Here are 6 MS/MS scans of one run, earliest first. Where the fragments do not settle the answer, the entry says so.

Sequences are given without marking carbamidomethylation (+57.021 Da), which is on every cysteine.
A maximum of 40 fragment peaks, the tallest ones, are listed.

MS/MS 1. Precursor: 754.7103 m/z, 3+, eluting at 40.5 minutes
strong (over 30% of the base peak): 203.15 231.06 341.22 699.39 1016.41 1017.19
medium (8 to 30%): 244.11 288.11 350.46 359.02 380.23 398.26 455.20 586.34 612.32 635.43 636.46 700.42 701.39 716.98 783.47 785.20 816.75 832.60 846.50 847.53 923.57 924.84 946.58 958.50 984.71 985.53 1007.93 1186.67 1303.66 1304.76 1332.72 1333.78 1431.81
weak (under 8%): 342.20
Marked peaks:
244.11,y2 +PK
341.22,y3 +P
455.20,y4 +N
699.39,y6 +PM[+15.9949]
350.46,y6²⁺
846.50,y7 +F
1303.66,y11
1431.81,y12 +K
816.75,y14²⁺ +TV
923.57,y16²⁺ +TL
1016.41,y19²⁺ +GGA
231.06,b2 +TE
288.11,b3 +G
958.50,b10
398.26,b5-H2O
612.32,b7-H2O
203.15,a2
700.42,y6 M+1
Ranked matches:
#1 TEGGATLTVKDDQVFPM[+15.9949]NPPK isolated at M+1 (prob. 80%)

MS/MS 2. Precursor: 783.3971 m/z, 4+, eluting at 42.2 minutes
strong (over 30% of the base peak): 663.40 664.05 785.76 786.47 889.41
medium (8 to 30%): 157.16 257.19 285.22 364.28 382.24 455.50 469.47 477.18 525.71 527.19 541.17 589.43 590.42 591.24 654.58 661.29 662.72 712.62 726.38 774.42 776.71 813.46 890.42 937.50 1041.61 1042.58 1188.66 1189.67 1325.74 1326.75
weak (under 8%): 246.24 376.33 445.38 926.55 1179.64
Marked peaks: none made
Ranked matches: no reliable match

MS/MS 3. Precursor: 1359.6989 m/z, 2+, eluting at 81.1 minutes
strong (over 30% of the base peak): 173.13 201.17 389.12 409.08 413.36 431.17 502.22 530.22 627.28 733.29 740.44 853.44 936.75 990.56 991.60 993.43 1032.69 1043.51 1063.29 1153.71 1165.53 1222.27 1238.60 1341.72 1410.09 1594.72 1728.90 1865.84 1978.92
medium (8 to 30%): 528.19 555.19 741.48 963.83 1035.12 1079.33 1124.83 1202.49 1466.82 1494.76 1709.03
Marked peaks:
389.12,y3 +LEK
733.29,y6 +TGW
1124.83,y9 +YN[+0.9840]I
1494.76,y13
1728.90,y15 +YA
1865.84,y16 +H
1978.92,y17 +I
201.17,b2 +AE
409.08,b4 +AH
627.28,b6 +FA
740.44,b7 +L
853.44,b8 +I
990.56,b9 +H
1153.71,b10 +Y
1594.72,b15
993.43,b18²⁺ +YN[+0.9840]I
1165.53,b21²⁺ +TGW
1222.27,b22²⁺ +L
1035.12,b19-H2O²⁺
173.13,a2
528.19,a5
741.48,b7 M+1
Ranked matches:
#1 AEAHFALIHYAGVVDYN[+0.9840]ITGWLEK (prob. 90%)

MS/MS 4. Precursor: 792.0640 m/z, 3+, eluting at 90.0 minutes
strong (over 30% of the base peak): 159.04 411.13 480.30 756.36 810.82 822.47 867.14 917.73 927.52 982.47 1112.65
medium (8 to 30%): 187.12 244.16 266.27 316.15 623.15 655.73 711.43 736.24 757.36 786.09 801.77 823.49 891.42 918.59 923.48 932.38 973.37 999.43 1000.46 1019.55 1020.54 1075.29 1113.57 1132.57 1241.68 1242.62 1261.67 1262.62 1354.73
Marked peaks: none made
Ranked matches: no reliable match

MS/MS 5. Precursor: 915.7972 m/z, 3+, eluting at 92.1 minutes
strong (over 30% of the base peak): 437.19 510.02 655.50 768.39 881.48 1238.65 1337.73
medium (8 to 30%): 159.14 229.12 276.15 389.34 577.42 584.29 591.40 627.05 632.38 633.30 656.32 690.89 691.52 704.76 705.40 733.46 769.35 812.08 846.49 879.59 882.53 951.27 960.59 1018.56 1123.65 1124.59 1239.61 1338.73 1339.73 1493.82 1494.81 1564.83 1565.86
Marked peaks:
276.15,y2 +EK
389.34,y3 +L
632.38,y5 +GW
733.46,y6 +T
846.49,y7 +I
960.59,y8 +N
1123.65,y9 +Y
1238.65,y10 +D
1337.73,y11 +V
1493.82,y13 +GV
1564.83,y14 +A
229.12,b2 +[+27.9949]-AE
437.19,b4 +AH
584.29,b5 +F
768.39,b7 +AL
881.48,b8 +I
1018.56,b9 +H
510.02,b9²⁺
591.40,b10²⁺ +Y
627.05,b11²⁺ +A
655.50,b12²⁺ +G
704.76,b13²⁺ +V
812.08,b15²⁺ +VD
159.14,immonium W
633.30,y5 M+1
769.35,b7 M+1
882.53,b8 M+1
1124.59,y9 M+1
1239.61,y10 M+1
1338.73,y11 M+1
1494.81,y13 M+1
1565.86,y14 M+1
Ranked matches:
#1 [+27.9949]-AEAHFALIHYAGVVDYNITGWLEK (prob. 85%)

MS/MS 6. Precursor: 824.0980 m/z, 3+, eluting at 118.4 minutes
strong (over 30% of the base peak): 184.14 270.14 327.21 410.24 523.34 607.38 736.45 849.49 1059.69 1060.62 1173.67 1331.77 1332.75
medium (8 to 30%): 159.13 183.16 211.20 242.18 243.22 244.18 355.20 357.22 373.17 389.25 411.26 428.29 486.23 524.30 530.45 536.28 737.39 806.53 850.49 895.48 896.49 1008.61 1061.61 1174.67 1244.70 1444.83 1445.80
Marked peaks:
389.25,y4
536.28,y5 +F
607.38,y6 +A
736.45,y7 +E
849.49,y8 +L
1059.69,y10 +PL
530.45,y10²⁺
1173.67,y11 +N
1244.70,y12 +A
1331.77,y13 +S
1444.83,y14 +I
270.14,b2 +[+27.9949]-IQ
327.21,b3 +G
428.29,b4 +T
410.24,b4-H2O
523.34,b5-H2O
895.48,b8-H2O
1008.61,b9-H2O
242.18,a2
737.39,y7 M+1
850.49,y8 M+1
1060.62,y10 M+1
1174.67,y11 M+1
1332.75,y13 M+1
1445.80,y14 M+1
Ranked matches:
#1 [+27.9949]-IQGTLEDQIISANPLLEAFGNAK (prob. 85%)

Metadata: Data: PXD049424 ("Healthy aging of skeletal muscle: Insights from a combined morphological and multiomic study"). This one is from Homo sapiens. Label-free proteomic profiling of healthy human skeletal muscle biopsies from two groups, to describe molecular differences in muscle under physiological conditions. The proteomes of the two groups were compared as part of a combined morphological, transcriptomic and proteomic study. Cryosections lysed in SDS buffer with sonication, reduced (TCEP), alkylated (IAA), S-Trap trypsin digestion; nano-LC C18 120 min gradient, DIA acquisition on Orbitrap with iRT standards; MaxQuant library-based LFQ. Recorded for this sample: material: skeletal muscle biopsy; clinical group: healthy (no neuromuscular disorder); extract: whole tissue protein lysate, tryptic digest. The digesting enzyme was trypsin. Spectra from Orbitrap Fusion Lumos, fragmentation method HCD. Fragment tolerance: 0.5 m/z.